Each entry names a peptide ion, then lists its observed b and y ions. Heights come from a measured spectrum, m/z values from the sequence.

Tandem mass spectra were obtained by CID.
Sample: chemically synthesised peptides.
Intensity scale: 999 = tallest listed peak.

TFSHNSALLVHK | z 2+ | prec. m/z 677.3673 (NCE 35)
-----
	[249.1234, 41] <b2>
	[284.1717, 188] <y2>
	[336.1554, 12] <b3>
	[337.6483, 3] <b6^2+>
	[373.1668, 10] <b7^2+>
	[383.2401, 114] <y3>
	[384.2423, 23] <y7^2+>
	[441.2638, 7] <y8^2+>
	[473.2143, 105] <b4>
	[486.2509, 37] <b9^2+>
	[496.3242, 193] <y4>
	[509.7932, 390] <y9^2+>
	[535.7851, 105] <b10^2+>
	[553.3093, 999] <y10^2+>
	[587.2573, 154] <b5>
	[604.3146, 442] <b11^2+>
	[609.4083, 115] <y5>
	[626.8435, 102] <y11^2+>
	[680.4454, 12] <y6>
	[745.3264, 80] <b7>
	[767.4774, 304] <y7>
	[858.4105, 228] <b8>
	[881.5203, 498] <y8>
	[971.4945, 277] <b9>
	[1018.5792, 120] <y9>
	[1070.5629, 769] <b10>
	[1105.6113, 194] <y10>
	[1207.6218, 91] <b11>
	[1252.6797, 3] <y11>
-----

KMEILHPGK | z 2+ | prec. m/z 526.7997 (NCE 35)
-----
	[204.1343, 69] <y2>
	[260.1427, 43] <b2>
	[276.1686, 3] <y5^2+>
	[301.1870, 640] <y3>
	[308.1804, 4] <b5^2+>
	[376.7098, 12] <b6^2+>
	[389.1853, 55] <b3>
	[397.2320, 9] <y7^2+>
	[425.2362, 28] <b7^2+>
	[438.2459, 121] <y4>
	[453.7469, 94] <b8^2+>
	[462.7522, 327] <y8^2+>
	[502.2694, 69] <b4>
	[551.3300, 83] <y5>
	[615.3535, 124] <b5>
	[664.4141, 126] <y6>
	[752.4124, 999] <b6>
	[793.4567, 347] <y7>
	[849.4651, 21] <b7>
	[906.4866, 154] <b8>
	[924.4971, 681] <y8>
-----

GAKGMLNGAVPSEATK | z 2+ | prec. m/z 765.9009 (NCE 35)
-----
	[248.1605, 11] <y2>
	[257.1608, 10] <b3>
	[314.1823, 17] <b4>
	[319.1976, 32] <y3>
	[365.1892, 7] <b8^2+>
	[430.2296, 36] <y9^2+>
	[445.2228, 54] <b5>
	[448.2402, 29] <y4>
	[450.2420, 8] <b10^2+>
	[487.2511, 17] <y10^2+>
	[535.2722, 37] <y5>
	[542.2844, 45] <b12^2+>
	[558.3068, 137] <b6>
	[606.8057, 37] <b13^2+>
	[609.3134, 18] <y12^2+>
	[632.3250, 829] <y6>
	[637.8241, 20] <y13^2+>
	[642.3243, 45] <b14^2+>
	[672.3497, 141] <b7>
	[692.8481, 66] <b15^2+>
	[701.8716, 284] <y14^2+>
	[729.3712, 189] <b8>
	[731.3934, 175] <y7>
	[737.3901, 999] <y15^2+>
	[800.4083, 73] <b9>
	[802.4305, 59] <y8>
	[859.4520, 225] <y9>
	[899.4767, 377] <b10>
	[973.4949, 280] <y10>
	[996.5295, 16] <b11>
	[1083.5615, 15] <b12>
	[1086.5790, 154] <y11>
	[1212.6041, 46] <b13>
	[1217.6195, 65] <y12>
	[1274.6409, 143] <y13>
	[1283.6412, 41] <b14>
	[1384.6890, 81] <b15>
	[1402.7358, 19] <y14>
	[1473.7729, 4] <y15>
-----

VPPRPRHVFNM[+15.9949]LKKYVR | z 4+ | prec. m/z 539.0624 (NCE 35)
-----
	[175.1190, 87] <y1>
	[189.1201, 4] <y4^3+>
	[197.1284, 66] <b2>
	[231.8184, 3] <y5^3+>
	[235.1503, 20] <b6^3+>
	[269.5131, 4] <y6^3+>
	[274.1712, 100] <b5^2+>
	[274.1874, 100] <y2>
	[280.8365, 9] <b7^3+>
	[283.1765, 120] <y4^2+>
	[318.5249, 11] <y7^3+>
	[347.2239, 83] <y5^2+>
	[352.2217, 160] <b6^2+>
	[356.5392, 7] <y8^3+>
	[362.8822, 12] <b9^3+>
	[400.8965, 70] <b10^3+>
	[403.7660, 195] <y6^2+>
	[420.7512, 37] <b7^2+>
	[437.2507, 545] <y3>
	[449.9083, 163] <b11^3+>
	[450.2823, 163] <b4>
	[470.2854, 89] <b8^2+>
	[477.2837, 67] <y7^2+>
	[484.2711, 203] <y11^3+>
	[487.6030, 77] <b12^3+>
	[530.3013, 274] <b13^3+>
	[534.3051, 15] <y8^2+>
	[547.3351, 47] <b5>
	[565.3456, 999] <y4>
	[568.6557, 95] <y13^3+>
	[572.9996, 155] <b14^3+>
	[600.8411, 412] <b10^2+>
	[620.6895, 67] <y14^3+>
	[627.3541, 119] <b15^3+>
	[653.0403, 766] <y15^3+>
	[657.3735, 92] <y10^2+>
	[660.3768, 256] <b16^3+>
	[674.3588, 464] <b11^2+>
	[685.3913, 324] <y16^3+>
	[693.4406, 452] <y5>
	[703.4362, 100] <b6>
	[725.9030, 203] <y11^2+>
	[730.9008, 479] <b12^2+>
	[794.9483, 235] <b13^2+>
	[803.9536, 3] <y12^2+>
	[806.5247, 45] <y6>
	[840.4951, 6] <b7>
	[852.4800, 29] <y13^2+>
	[858.9958, 32] <b14^2+>
	[930.5305, 19] <y14^2+>
	[939.5635, 3] <b8>
	[940.5274, 3] <b15^2+>
	[953.5601, 12] <y7>
	[979.0569, 1] <y15^2+>
	[1027.5833, 2] <y16^2+>
	[1067.6030, 3] <y8>
	[1200.6749, 7] <b10>
	[1214.6714, 6] <y9>
-----

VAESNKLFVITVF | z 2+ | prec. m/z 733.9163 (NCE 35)
-----
	[265.1547, 173] <y2>
	[300.1554, 22] <b3>
	[315.1663, 9] <b6^2+>
	[366.2024, 265] <y3>
	[387.1874, 22] <b4>
	[445.2425, 18] <b8^2+>
	[479.2864, 311] <y4>
	[494.7767, 88] <b9^2+>
	[501.2303, 51] <b5>
	[551.3188, 137] <b10^2+>
	[578.3548, 190] <y5>
	[584.3422, 117] <y10^2+>
	[601.8426, 850] <b11^2+>
	[629.3253, 197] <b6>
	[648.8635, 45] <y11^2+>
	[651.3768, 586] <b12^2+>
	[684.3821, 68] <y12^2+>
	[725.4232, 137] <y6>
	[742.4094, 107] <b7>
	[838.5073, 44] <y7>
	[889.4778, 421] <b8>
	[966.6023, 25] <y8>
	[988.5462, 816] <b9>
	[1080.6451, 15] <y9>
	[1101.6302, 999] <b10>
	[1167.6772, 33] <y10>
	[1202.6780, 304] <b11>
	[1296.7198, 7] <y11>
	[1301.7463, 15] <b12>
	[1367.7570, 1] <y12>
-----

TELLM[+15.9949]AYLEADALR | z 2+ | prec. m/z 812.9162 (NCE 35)
-----
	[231.0975, 35] <b2>
	[288.2030, 68] <y2>
	[344.1816, 221] <b3>
	[359.2401, 204] <y3>
	[394.2191, 2] <y7^2+>
	[457.2657, 139] <b4>
	[474.2671, 412] <y4>
	[511.2693, 6] <y9^2+>
	[545.3042, 571] <y5>
	[584.7870, 65] <y10^2+>
	[604.3011, 169] <b5>
	[641.3290, 203] <y11^2+>
	[674.3468, 936] <y6>
	[675.3382, 475] <b6>
	[697.8710, 502] <y12^2+>
	[762.3923, 22] <y13^2+>
	[787.4308, 913] <y7>
	[838.4015, 320] <b7>
	[950.4942, 926] <y8>
	[951.4856, 698] <b8>
	[1021.5313, 999] <y9>
	[1080.5282, 307] <b9>
	[1151.5653, 236] <b10>
	[1168.5667, 913] <y10>
	[1266.5923, 162] <b11>
	[1281.6508, 315] <y11>
	[1337.6294, 125] <b12>
	[1394.7349, 118] <y12>
	[1450.7134, 150] <b13>
	[1523.7775, 1] <y13>
-----

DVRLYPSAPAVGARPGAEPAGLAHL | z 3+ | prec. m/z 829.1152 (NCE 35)
-----
	[242.6475, 1] <b4^2+>
	[269.1608, 47] <y2>
	[340.1979, 22] <y3>
	[371.2037, 9] <b3>
	[404.2216, 1] <y8^2+>
	[416.2216, 1] <b7^2+>
	[453.2820, 3] <y4>
	[468.2509, 4] <y10^2+>
	[484.2878, 3] <b4>
	[500.2665, 5] <b9^2+>
	[510.3035, 15] <y5>
	[535.7851, 9] <b10^2+>
	[581.3406, 2] <y6>
	[585.3193, 8] <b11^2+>
	[594.8278, 1] <y12^2+>
	[613.8300, 4] <b12^2+>
	[630.3464, 7] <y13^2+>
	[647.3511, 15] <b5>
	[649.3486, 5] <b13^2+>
	[658.8571, 7] <y14^2+>
	[678.3933, 74] <y7>
	[708.3913, 5] <y15^2+>
	[727.3992, 114] <b14^2+>
	[744.4039, 2] <b6>
	[804.4363, 5] <b16^2+>
	[807.4359, 13] <y8>
	[839.9548, 18] <b17^2+>
	[871.4708, 1] <y19^2+>
	[878.4730, 3] <y9>
	[902.4730, 23] <b8>
	[904.4761, 275] <b18^2+>
	[919.9972, 46] <y20^2+>
	[935.4945, 4] <y10>
	[953.0025, 7] <b19^2+>
	[988.5211, 62] <b20^2+>
	[999.5258, 3] <b9>
	[1001.5289, 24] <y21^2+>
	[1017.0318, 203] <b21^2+>
	[1032.5472, 44] <y11>
	[1058.0709, 15] <y22^2+>
	[1070.5629, 18] <b10>
	[1073.5739, 232] <b22^2+>
	[1109.0924, 999] <b23^2+>
	[1136.1215, 2] <y23^2+>
	[1169.6313, 7] <b11>
	[1185.6556, 1] <y24^2+>
	[1188.6484, 3] <y12>
	[1226.6528, 3] <b12>
	[1259.6855, 1] <y13>
	[1297.6899, 2] <b13>
	[1316.7069, 7] <y14>
	[1415.7754, 2] <y15>
	[1453.7910, 2] <b14>
	[1486.8125, 1] <y16>
	[1583.8652, 2] <y17>
-----

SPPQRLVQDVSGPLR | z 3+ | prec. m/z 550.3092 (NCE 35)
-----
	[175.1190, 6] <y1>
	[185.0921, 39] <b2>
	[193.1315, 1] <y3^2+>
	[221.6423, 2] <y4^2+>
	[265.1583, 5] <y5^2+>
	[282.1448, 7] <b3>
	[283.6559, 7] <b5^2+>
	[288.2030, 2] <y2>
	[314.6925, 2] <y6^2+>
	[340.1979, 19] <b6^2+>
	[372.2060, 4] <y7^2+>
	[385.2558, 40] <y3>
	[389.7321, 95] <b7^2+>
	[410.2034, 23] <b4>
	[436.2352, 28] <y8^2+>
	[442.2773, 128] <y4>
	[453.7614, 73] <b8^2+>
	[485.7694, 14] <y9^2+>
	[511.2749, 197] <b9^2+>
	[529.3093, 396] <y5>
	[542.3115, 6] <y10^2+>
	[560.8091, 143] <b10^2+>
	[566.3045, 12] <b5>
	[604.3251, 128] <b11^2+>
	[628.3777, 40] <y6>
	[632.8359, 28] <b12^2+>
	[679.3886, 23] <b6>
	[681.3622, 5] <b13^2+>
	[684.3913, 50] <y12^2+>
	[732.9177, 999] <y13^2+>
	[737.9042, 9] <b14^2+>
	[743.4046, 80] <y7>
	[778.4570, 41] <b7>
	[781.4441, 4] <y14^2+>
	[871.4632, 63] <y8>
	[906.5156, 10] <b8>
	[970.5316, 6] <y9>
	[1021.5425, 10] <b9>
	[1083.6157, 1] <y10>
	[1120.6110, 1] <b10>
	[1264.6644, 1] <b12>
-----

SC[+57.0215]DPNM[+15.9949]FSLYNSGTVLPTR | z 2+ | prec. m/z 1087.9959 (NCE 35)
-----
	[363.0969, 17] <b3>
	[373.2194, 508] <y3>
	[460.1497, 1] <b4>
	[486.3035, 574] <y4>
	[554.2933, 5] <y10^2+>
	[574.1926, 16] <b5>
	[585.3719, 78] <y5>
	[610.8353, 8] <y11^2+>
	[686.4196, 120] <y6>
	[721.2280, 64] <b6>
	[743.4410, 198] <y7>
	[801.4033, 15] <y14^2+>
	[830.4730, 317] <y8>
	[858.4247, 11] <y15^2+>
	[868.2964, 217] <b7>
	[906.9511, 999] <y16^2+>
	[944.5160, 488] <y9>
	[955.3284, 182] <b8>
	[964.4645, 245] <y17^2+>
	[1044.4799, 30] <y18^2+>
	[1068.4125, 193] <b9>
	[1107.5793, 579] <y10>
	[1220.6633, 262] <y11>
	[1231.4758, 196] <b10>
	[1307.6954, 582] <y12>
	[1345.5188, 111] <b11>
	[1432.5508, 77] <b12>
	[1454.7638, 223] <y13>
	[1489.5723, 27] <b13>
	[1590.6199, 32] <b14>
	[1601.7992, 43] <y14>
	[1689.6884, 264] <b15>
	[1715.8422, 20] <y15>
	[1802.7723, 507] <b16>
	[1812.8949, 58] <y16>
	[1899.8252, 7] <b17>
	[1927.9219, 16] <y17>
-----

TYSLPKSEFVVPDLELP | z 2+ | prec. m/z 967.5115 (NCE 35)
-----
	[352.1503, 4] <b3>
	[358.1973, 3] <y3>
	[453.7320, 2] <b8^2+>
	[465.2344, 4] <b4>
	[471.2813, 11] <y4>
	[562.2871, 8] <b5>
	[586.3083, 2] <y5>
	[626.3346, 3] <b11^2+>
	[683.3610, 451] <y6>
	[686.8716, 5] <y12^2+>
	[690.3821, 6] <b6>
	[732.3745, 1] <b13^2+>
	[735.3979, 17] <y13^2+>
	[777.4141, 13] <b7>
	[782.4294, 192] <y7>
	[791.9400, 21] <y14^2+>
	[835.4560, 30] <y15^2+>
	[853.4378, 207] <b15^2+>
	[881.4979, 12] <y8>
	[906.4567, 16] <b8>
	[909.9799, 502] <b16^2+>
	[1028.5663, 17] <y9>
	[1053.5251, 17] <b9>
	[1152.5935, 213] <b10>
	[1157.6089, 1] <y10>
	[1244.6409, 9] <y11>
	[1251.6620, 999] <b11>
	[1348.7147, 8] <b12>
	[1463.7417, 18] <b13>
	[1469.7886, 30] <y13>
	[1576.8257, 14] <b14>
	[1582.8727, 2] <y14>
	[1669.9047, 3] <y15>
	[1705.8683, 55] <b15>
	[1818.9524, 3] <b16>
-----

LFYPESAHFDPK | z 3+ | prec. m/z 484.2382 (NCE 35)
-----
	[147.1128, 7] <y1>
	[244.1656, 423] <y2>
	[253.6341, 1] <y4^2+>
	[261.1598, 188] <b2>
	[322.1635, 2] <y5^2+>
	[357.6821, 1] <y6^2+>
	[359.1925, 1] <y3>
	[401.1981, 9] <y7^2+>
	[424.2231, 113] <b3>
	[465.7194, 5] <y8^2+>
	[473.2269, 4] <b8^2+>
	[506.2609, 3] <y4>
	[514.2458, 183] <y9^2+>
	[521.2758, 1] <b4>
	[546.7611, 2] <b9^2+>
	[595.7775, 999] <y10^2+>
	[643.3198, 2] <y5>
	[650.3184, 6] <b5>
	[652.8010, 1] <b11^2+>
	[669.3117, 67] <y11^2+>
	[714.3569, 1] <y6>
	[737.3505, 3] <b6>
	[801.3890, 2] <y7>
	[808.3876, 2] <b7>
	[930.4316, 1] <y8>
	[945.4465, 1] <b8>
	[1027.4844, 1] <y9>
-----